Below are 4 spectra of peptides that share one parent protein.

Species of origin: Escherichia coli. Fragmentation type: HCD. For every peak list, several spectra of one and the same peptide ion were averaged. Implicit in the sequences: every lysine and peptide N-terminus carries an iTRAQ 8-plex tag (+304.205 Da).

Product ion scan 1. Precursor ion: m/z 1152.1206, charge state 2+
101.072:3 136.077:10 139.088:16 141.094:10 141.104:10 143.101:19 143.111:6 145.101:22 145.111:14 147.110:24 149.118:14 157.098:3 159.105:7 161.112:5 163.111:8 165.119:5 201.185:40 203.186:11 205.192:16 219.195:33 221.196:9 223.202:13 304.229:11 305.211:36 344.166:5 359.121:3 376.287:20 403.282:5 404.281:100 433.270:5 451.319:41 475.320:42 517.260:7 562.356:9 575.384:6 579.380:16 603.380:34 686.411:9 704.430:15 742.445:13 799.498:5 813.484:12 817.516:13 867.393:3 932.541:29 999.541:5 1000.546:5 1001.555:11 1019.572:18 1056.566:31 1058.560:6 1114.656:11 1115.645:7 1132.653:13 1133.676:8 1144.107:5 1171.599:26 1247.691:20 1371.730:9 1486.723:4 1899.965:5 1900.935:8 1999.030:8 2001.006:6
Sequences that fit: {"VAQTLDSIN(deam)GGEAYQK": "very strong, 99%"}
Fragment assignments:
404.28	b1
475.32	b2
451.32	y1
305.21	tag ion
603.38	b3
1056.57	y7
932.54	b6
1171.60	y8
1247.69	b9
376.29	a1
1019.57	b7
579.38	y2
704.43	b4
742.45	y3
1132.65	b8
817.52	b5
813.48	y4
1114.66	b8-18
1001.56	b7-18
136.08	immonium Y
1371.73	y10
686.41	b4-18
562.36	y2-17
1115.65	b8-17
575.38	a3
799.50	b5-18
1000.55	y6 isotope
999.54	y6
1899.97	y15
1486.72	y11
101.07	immonium Q
359.12	N(deam)GGE internal

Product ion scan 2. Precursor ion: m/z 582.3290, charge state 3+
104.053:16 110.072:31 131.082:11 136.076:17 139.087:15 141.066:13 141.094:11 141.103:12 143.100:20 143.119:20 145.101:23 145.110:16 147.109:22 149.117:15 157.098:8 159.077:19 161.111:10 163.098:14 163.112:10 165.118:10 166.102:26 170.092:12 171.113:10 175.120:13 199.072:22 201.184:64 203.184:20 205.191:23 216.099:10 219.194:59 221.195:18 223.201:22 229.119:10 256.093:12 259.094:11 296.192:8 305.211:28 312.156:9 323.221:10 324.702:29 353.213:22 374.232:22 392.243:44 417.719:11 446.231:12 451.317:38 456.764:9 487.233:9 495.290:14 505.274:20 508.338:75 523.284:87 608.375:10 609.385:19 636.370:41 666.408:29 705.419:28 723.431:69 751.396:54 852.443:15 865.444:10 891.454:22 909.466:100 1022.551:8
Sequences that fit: {"SMIDTGIGGTGK": "very strong, 99%"}
Fragment assignments:
909.47	b6
523.28	b2
508.34	y2
723.43	y5
751.40	b4
392.24	b1
636.37	b3
451.32	y1
324.70	y4-18^2+
666.41	y4
705.42	y5-18
305.21	tag ion
891.45	b6-18
353.21	y5-18^2+
143.12	GI-28 internal
505.27	b2-18
609.39	y3
159.08	TG internal
104.05	immonium M
852.44	b5
495.29	a2
141.07	TG-18 internal
131.08	TG-28 internal
216.10	GGT internal
171.11	GI internal
608.38	a3
229.12	ID internal
1022.55	b7
296.19	y3-18^2+

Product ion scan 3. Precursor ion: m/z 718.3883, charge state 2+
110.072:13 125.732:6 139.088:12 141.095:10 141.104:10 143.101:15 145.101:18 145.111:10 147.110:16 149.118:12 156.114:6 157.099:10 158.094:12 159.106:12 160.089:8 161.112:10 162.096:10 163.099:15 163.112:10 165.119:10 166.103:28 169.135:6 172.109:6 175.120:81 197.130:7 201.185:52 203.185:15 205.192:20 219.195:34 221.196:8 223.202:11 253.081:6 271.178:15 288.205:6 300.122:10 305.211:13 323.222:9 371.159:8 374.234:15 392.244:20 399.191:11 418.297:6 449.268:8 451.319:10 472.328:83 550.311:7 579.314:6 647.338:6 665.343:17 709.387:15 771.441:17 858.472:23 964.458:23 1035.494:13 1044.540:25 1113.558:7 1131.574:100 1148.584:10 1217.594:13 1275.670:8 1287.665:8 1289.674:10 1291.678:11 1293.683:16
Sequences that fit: {"SGESPSDALLR": "very strong, 99%"}
Fragment assignments:
472.33	y4
175.12	y1
1044.54	y10
964.46	b7
858.47	y8
392.24	b1
665.34	b4
771.44	y7
709.39	prec-18^2+
271.18	y2-17
305.21	tag ion
1035.49	b8
158.09	y1-17
300.12	PSD internal
1148.58	b9
449.27	b2
371.16	GESP internal
550.31	a3
288.21	y2
647.34	b4-18

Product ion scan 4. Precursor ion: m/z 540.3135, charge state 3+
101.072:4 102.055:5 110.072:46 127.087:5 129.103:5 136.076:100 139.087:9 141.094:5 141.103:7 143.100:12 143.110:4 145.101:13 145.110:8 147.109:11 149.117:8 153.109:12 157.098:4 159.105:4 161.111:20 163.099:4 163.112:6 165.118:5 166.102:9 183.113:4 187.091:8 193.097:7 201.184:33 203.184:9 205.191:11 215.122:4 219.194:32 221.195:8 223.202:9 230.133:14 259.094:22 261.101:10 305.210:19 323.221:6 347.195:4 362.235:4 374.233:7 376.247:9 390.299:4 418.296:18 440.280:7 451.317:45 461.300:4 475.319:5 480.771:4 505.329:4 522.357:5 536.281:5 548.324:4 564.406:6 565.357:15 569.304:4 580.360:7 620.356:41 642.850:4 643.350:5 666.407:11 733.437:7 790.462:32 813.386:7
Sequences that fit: {"LSDLGYTNK": "very strong, 99%"}
Fragment assignments:
136.08	immonium Y
451.32	y1
620.36	b3
790.46	b5
305.21	tag ion
418.30	b1
565.36	y2
666.41	y3
733.44	b4
505.33	b2
390.30	a1

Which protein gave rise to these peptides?
Glutamate--cysteine ligase (gshA, P0A6W9).

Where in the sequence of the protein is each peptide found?
LSDLGYTNK (236-244), SGESPSDALLR (311-321), VAQTLDSINGGEAYQK (416-431), SMIDTGIGGTGK (454-465).

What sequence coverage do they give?
Out of 518 residues, 48; that is 9%.